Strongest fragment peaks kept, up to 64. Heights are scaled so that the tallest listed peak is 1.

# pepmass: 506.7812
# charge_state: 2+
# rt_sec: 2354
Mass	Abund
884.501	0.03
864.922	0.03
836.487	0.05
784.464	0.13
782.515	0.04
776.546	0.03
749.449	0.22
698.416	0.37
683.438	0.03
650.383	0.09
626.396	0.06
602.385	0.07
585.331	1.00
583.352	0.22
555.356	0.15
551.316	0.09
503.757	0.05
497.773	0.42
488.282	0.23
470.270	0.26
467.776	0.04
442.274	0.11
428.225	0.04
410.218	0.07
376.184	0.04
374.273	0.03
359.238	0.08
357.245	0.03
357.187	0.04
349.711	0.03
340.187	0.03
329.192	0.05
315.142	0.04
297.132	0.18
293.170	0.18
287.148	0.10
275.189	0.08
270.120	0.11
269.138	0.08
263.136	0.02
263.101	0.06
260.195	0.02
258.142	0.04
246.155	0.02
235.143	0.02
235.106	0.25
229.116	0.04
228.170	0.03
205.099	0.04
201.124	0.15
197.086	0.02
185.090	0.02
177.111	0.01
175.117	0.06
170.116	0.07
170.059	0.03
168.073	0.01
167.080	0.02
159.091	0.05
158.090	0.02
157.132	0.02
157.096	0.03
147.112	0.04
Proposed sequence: QWLPELAR
Confidence in the match: 0.99
Intensity explained: 53%; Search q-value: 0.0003; Measured neutral mass: 1011.548 Da
Interpreted peaks: 158.09 -> y1-NH3+ | 159.09 -> imm W | 175.12 -> y1+ | 246.16 -> y2+ | 287.15 -> a2+ | 293.17 -> y5++ | 297.13 -> b2-H2O+ | 315.14 -> b2+ | 340.19 -> int LPE | 349.71 -> y6++ | 359.24 -> y3+ | 410.22 -> b3-H2O+ | 428.23 -> b3+ | 470.27 -> y4-H2O+ | 488.28 -> y4+ | 497.77 -> precursor-H2O++ | 585.33 -> y5+ | 698.42 -> y6+ | 884.50 -> y7+

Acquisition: The sample analysed here came from Arabidopsis thaliana. Experimental condition: strain: PSB-D cell culture; material: cell suspension culture cells. Proteins were digested with trypsin. Acquisition instrument: Q Exactive.